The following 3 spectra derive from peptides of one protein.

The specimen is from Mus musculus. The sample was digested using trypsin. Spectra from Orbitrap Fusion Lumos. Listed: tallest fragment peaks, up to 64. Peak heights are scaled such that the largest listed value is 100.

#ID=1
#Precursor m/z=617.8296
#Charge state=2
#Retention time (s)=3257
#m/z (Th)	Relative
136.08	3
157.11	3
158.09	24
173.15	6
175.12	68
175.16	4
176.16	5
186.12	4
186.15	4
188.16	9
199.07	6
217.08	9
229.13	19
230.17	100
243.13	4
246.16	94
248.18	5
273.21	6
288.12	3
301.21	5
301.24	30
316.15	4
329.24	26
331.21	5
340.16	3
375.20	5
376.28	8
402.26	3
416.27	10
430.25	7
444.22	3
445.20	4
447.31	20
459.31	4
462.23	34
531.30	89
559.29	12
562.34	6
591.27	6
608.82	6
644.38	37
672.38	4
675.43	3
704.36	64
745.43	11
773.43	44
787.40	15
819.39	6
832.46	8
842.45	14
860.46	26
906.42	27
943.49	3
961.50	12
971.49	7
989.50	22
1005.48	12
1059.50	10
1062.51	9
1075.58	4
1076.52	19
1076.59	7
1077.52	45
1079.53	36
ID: [+229.1629]-VSDLESEAR
Probability correct: 99%
Fragment matches: 157.11 is y1-H2O, 158.09 is y1-NH3, 175.12 is y1, 199.07 is ES-H2O internal, 217.08 is ES internal, 229.13 is y2-NH3, 230.17 is tag ion, 243.13 is LE internal, 246.16 is y2, 288.12 is SEA internal, 301.24 is a1, 316.15 is SDL internal, 329.24 is b1, 375.20 is y3, 416.27 is b2, 444.22 is y4-H2O, 445.20 is y4-NH3, 462.23 is y4, 531.30 is b3, 591.27 is y5, 608.82 is prec-H2O^2, 644.38 is b4, 704.36 is y6, 745.43 is a5, 773.43 is b5, 819.39 is y7, 832.46 is a6, 842.45 is b6-H2O, 860.46 is b6, 906.42 is y8, 961.50 is a7, 971.49 is b7-H2O, 989.50 is b7
Probably mixed in: [+229.1629]-AEEIDAK[+229.1629]/2 at m/z 617.36, with 376.28 is y1, 430.25 is b2, 447.31 is y2, 559.29 is b3, 562.34 is y3, 672.38 is b4, 675.43 is y4, 787.40 is b5

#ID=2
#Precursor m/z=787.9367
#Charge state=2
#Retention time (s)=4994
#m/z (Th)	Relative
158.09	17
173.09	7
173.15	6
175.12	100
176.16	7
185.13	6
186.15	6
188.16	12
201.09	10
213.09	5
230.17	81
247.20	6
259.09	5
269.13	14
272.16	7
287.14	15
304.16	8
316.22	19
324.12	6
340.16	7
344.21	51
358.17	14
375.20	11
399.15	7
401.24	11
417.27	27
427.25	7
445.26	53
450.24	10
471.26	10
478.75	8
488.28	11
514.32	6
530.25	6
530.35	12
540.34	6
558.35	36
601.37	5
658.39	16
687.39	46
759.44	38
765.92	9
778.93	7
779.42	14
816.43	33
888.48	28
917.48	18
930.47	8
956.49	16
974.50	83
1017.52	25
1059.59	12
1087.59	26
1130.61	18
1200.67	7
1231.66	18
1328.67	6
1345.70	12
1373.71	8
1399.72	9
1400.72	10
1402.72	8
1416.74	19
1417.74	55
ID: [+229.1629]-NTIEETGILAER
Probability correct: 99%
Fragment matches: 158.09 is y1-NH3, 173.09 is AE-CO internal, 175.12 is y1, 185.13 is LA internal, 201.09 is AE internal, 230.17 is tag ion, 259.09 is EE internal, 272.16 is TGI internal, 287.14 is y2-NH3, 304.16 is y2, 316.22 is a1, 344.21 is b1, 358.17 is y3-NH3, 375.20 is y3, 417.27 is a2, 427.25 is b2-H2O, 445.26 is b2, 471.26 is y4-NH3, 488.28 is y4, 530.35 is a3, 540.34 is b3-H2O, 558.35 is b3, 601.37 is y5, 658.39 is y6, 687.39 is b4, 759.44 is y7, 778.93 is prec-H2O^2, 779.42 is prec-NH3^2, 816.43 is b5, 888.48 is y8, 917.48 is b6, 956.49 is b7-H2O, 974.50 is b7, 1017.52 is y9, 1059.59 is a8, 1087.59 is b8, 1130.61 is y10, 1200.67 is b9, 1231.66 is y11

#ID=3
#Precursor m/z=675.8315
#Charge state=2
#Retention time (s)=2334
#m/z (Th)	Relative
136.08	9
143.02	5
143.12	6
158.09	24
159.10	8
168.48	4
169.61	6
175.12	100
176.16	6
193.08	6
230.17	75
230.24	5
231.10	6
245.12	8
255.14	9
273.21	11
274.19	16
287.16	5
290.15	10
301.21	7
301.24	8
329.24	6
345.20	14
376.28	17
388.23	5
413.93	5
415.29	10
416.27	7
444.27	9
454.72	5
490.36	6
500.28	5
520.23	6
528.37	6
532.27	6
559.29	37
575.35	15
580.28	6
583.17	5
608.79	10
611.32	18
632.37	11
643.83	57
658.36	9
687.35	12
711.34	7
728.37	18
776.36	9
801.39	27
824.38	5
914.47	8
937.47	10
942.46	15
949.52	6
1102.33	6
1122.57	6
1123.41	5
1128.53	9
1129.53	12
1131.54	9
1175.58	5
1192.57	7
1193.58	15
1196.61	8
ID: [+229.1629]-DVDQNLM[+15.9949]DR
Probability correct: 99%
Fragment matches: 158.09 is y1-NH3, 175.12 is y1, 230.17 is tag ion, 290.15 is y2, 345.20 is b1, 416.27 is a2, 444.27 is b2, 559.29 is b3, 643.83 is prec-CH4SO^2, 687.35 is b4, 728.37 is y6-CH4SO, 801.39 is b5, 914.47 is b6, 942.46 is y8-CH4SO

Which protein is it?
Laminin subunit gamma-1 (Lamc1, P02468).